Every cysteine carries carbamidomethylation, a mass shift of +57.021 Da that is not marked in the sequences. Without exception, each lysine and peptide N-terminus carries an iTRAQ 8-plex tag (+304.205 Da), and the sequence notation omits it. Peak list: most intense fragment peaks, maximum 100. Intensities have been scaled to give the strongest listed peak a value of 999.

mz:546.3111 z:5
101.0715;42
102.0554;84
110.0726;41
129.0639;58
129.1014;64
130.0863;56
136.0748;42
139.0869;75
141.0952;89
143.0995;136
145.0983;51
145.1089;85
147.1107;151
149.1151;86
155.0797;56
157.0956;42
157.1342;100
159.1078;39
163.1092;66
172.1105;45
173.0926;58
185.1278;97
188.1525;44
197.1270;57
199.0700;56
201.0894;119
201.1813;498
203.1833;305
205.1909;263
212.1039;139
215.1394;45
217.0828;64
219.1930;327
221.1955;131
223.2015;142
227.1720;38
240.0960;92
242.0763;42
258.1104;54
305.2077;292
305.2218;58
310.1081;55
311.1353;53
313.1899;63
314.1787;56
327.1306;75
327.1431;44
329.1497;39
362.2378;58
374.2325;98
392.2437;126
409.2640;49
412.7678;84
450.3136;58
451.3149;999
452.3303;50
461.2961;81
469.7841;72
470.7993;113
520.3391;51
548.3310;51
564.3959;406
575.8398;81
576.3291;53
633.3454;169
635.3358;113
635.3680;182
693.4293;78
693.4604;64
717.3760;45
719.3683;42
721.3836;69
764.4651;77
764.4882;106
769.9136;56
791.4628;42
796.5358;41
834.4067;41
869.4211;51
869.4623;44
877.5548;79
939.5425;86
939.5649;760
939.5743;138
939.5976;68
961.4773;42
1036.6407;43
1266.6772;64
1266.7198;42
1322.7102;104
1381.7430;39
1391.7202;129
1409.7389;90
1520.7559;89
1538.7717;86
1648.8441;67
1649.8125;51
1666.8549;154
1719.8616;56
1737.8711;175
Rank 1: SKDPNDGSEQALLAELK 0.99
Mods: only the fixed ones
Formula: C97[13C]21H199N30[15N]3O39
Calculated mass: 2726.5219 Da
Explained intensity: 34%
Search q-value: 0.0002
Precursor neutral mass: 2726.519 Da
Matched peaks:
y1	451.3149
y2	564.3959
y4	764.4882
y5	877.5548
b1	392.2437
b3	939.5743
b4	1036.6407
b5^2+	575.8398
b6^2+	633.3454
b7	1322.7102
b8	1409.7389
b9	1538.7717
b9^2+	769.9136
b10	1666.8549
b11	1737.8711
b11^2+	869.4623
y4-NH3^2+	374.2325
b8-H2O	1391.7202
b9-H2O	1520.7559
b10-H2O	1648.8441
b10-NH3	1649.8125
b11-H2O	1719.8616
a2	796.5358
a8	1381.7430
internal-DPN	327.1306
Imm-Q	101.0715
Imm-E	102.0554

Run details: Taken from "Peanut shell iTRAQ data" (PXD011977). organism=Arachis hypogaea. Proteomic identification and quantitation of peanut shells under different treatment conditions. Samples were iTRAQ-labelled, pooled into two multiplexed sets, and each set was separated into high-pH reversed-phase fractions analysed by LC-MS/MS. Recorded for this sample: run type: fraction series; material: shell; extract: high-pH reversed-phase peptide fraction; itraq channels: mixed treatment conditions. Digest: trypsin. Spectra from TripleTOF 5600.